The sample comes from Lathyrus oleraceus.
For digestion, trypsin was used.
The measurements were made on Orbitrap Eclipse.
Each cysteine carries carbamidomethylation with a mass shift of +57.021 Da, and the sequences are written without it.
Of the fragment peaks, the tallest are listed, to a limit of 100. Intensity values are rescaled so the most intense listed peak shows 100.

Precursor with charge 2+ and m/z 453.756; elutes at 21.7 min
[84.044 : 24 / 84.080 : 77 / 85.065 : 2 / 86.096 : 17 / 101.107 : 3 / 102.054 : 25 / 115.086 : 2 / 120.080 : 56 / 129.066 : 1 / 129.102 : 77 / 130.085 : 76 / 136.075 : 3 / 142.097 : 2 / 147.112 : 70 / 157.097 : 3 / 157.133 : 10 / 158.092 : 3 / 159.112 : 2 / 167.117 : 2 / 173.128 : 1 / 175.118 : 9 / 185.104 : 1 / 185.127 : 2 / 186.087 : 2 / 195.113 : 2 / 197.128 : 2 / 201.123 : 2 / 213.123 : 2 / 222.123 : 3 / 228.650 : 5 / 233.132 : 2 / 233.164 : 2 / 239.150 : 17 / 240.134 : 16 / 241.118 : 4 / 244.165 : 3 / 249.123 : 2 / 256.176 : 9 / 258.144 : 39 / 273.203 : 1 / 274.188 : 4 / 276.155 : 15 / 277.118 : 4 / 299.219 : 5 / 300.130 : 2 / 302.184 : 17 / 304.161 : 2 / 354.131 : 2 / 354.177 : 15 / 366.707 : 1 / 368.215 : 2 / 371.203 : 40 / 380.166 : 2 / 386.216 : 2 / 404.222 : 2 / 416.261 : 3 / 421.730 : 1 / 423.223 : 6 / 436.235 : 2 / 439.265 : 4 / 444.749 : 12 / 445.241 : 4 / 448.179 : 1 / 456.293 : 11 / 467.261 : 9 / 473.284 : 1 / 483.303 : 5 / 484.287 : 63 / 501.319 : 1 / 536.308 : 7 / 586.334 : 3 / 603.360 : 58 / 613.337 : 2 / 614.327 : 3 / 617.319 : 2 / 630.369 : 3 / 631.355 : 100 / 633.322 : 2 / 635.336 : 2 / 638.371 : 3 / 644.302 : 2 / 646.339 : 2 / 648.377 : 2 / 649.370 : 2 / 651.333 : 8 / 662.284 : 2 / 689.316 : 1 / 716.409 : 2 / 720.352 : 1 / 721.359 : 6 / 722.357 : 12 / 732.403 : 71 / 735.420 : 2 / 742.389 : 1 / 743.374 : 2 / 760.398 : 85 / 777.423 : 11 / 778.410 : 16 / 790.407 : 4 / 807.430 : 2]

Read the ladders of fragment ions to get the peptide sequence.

For precursor m/z 453.756 and charge 2+: neutral mass 905.497 Da.

Reading from the C-terminal end, the y series starts at water plus a proton (19.018):
y1 147.112: +128.094 = K
y2 276.155: +129.043 = E
y3 423.223: +147.068 = F
y4 536.308: +113.085 = L/I
y5 651.333: +115.025 = D
y6 807.430: +156.097 = R
Gap from the last y ion to MH+: 99.07 = V

b-ion ladder, read starting at the N-terminus, from a single proton (1.007):
b2 256.176: +255.169 = perhaps R + V (order unknown)
b3 371.203: +115.027 = D
b4 484.287: +113.084 = L/I
b5 631.355: +147.068 = F
b6 760.398: +129.043 = E
From the last b ion to the whole peptide (MH+ - H2O): 128.10 = K

The spectrum is assigned to VRDLFEK, calculated mass 905.497 Da. Caveat: nothing in these steps tells L from I.

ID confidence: 99%
Peak annotations: 147.11 -> y1, 276.16 -> y2, 423.22 -> y3, 536.31 -> y4, 651.33 -> y5, 807.43 -> y6, 404.22 -> y6 2+, 256.18 -> b2, 371.20 -> b3, 484.29 -> b4, 631.36 -> b5, 760.40 -> b6, 129.10 -> y1-H2O, 130.09 -> y1-NH3, 258.14 -> y2-H2O, 633.32 -> y5-H2O, 790.41 -> y6-NH3, 239.15 -> b2-NH3, 354.18 -> b3-NH3, 467.26 -> b4-NH3, 614.33 -> b5-NH3, 742.39 -> b6-H2O, 743.37 -> b6-NH3, 456.29 -> a4, 603.36 -> a5, 732.40 -> a6, 444.75 -> parent-H2O 2+, 445.24 -> parent-NH3 2+, 249.12 -> int. FE-CO, 277.12 -> int. FE, 84.04 -> imm. E-H2O, 84.08 -> imm. K-NH3, 86.10 -> imm. L/I, 101.11 -> imm. K, 102.05 -> imm. E, 120.08 -> imm. F